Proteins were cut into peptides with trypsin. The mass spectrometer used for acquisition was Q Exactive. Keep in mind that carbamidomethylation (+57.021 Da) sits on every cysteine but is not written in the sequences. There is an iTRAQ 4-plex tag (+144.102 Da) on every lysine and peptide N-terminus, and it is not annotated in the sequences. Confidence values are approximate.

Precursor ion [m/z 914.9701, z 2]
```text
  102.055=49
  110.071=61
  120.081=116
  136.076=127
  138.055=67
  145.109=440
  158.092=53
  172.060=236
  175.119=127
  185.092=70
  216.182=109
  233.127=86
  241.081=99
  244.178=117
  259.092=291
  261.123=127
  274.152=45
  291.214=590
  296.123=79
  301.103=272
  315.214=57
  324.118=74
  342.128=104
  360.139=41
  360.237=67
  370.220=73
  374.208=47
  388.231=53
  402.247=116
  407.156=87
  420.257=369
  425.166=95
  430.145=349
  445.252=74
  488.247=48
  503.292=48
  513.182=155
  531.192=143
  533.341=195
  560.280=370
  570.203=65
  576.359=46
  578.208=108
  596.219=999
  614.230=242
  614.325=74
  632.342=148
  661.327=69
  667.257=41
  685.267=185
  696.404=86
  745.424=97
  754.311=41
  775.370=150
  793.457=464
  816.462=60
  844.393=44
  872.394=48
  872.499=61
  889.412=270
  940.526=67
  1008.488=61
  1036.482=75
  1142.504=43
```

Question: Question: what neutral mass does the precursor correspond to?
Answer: Result 1827.926 Da; calc: (m/z − 1.00728) × 2.

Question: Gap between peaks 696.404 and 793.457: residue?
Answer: Spacing 97.053 -> proline (P), residue mass 97.053.

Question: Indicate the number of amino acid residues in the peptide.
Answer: A total of 14 residues.

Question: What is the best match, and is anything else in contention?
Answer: VGSGDTNNFPYLEK 99%

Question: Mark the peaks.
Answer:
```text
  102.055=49 [Imm-E]
  110.071=61 [unassigned]
  120.081=116 [Imm-F]
  136.076=127 [Imm-Y]
  138.055=67 [unassigned]
  145.109=440 [cleaved tag]
  158.092=53 [unassigned]
  172.060=236 [unassigned]
  175.119=127 [unassigned]
  185.092=70 [unassigned]
  216.182=109 [a_1+]
  233.127=86 [unassigned]
  241.081=99 [unassigned]
  244.178=117 [b_1+]
  259.092=291 [unassigned]
  261.123=127 [unassigned]
  274.152=45 [unassigned]
  291.214=590 [y_1+]
  296.123=79 [unassigned]
  301.103=272 [unassigned]
  315.214=57 [unassigned]
  324.118=74 [unassigned]
  342.128=104 [unassigned]
  360.139=41 [unassigned]
  360.237=67 [a_3+]
  370.220=73 [b_3-H2O+]
  374.208=47 [PYL internal]
  388.231=53 [b_3+]
  402.247=116 [y_2-H2O+]
  407.156=87 [unassigned]
  420.257=369 [y_2+]
  425.166=95 [unassigned]
  430.145=349 [unassigned]
  445.252=74 [b_4+]
  488.247=48 [unassigned]
  503.292=48 [unassigned]
  513.182=155 [unassigned]
  531.192=143 [unassigned]
  533.341=195 [y_3+]
  560.280=370 [b_5+]
  570.203=65 [unassigned]
  576.359=46 [unassigned]
  578.208=108 [unassigned]
  596.219=999 [unassigned]
  614.230=242 [unassigned]
  614.325=74 [unassigned]
  632.342=148 [unassigned]
  661.327=69 [b_6+]
  667.257=41 [unassigned]
  685.267=185 [unassigned]
  696.404=86 [y_4+]
  745.424=97 [unassigned]
  754.311=41 [unassigned]
  775.370=150 [b_7+]
  793.457=464 [y_5+]
  816.462=60 [unassigned]
  844.393=44 [unassigned]
  872.394=48 [b_8-NH3+]
  872.499=61 [unassigned]
  889.412=270 [b_8+]
  940.526=67 [y_6+]
  1008.488=61 [a_9+]
  1036.482=75 [b_9+]
  1142.504=43 [unassigned]
```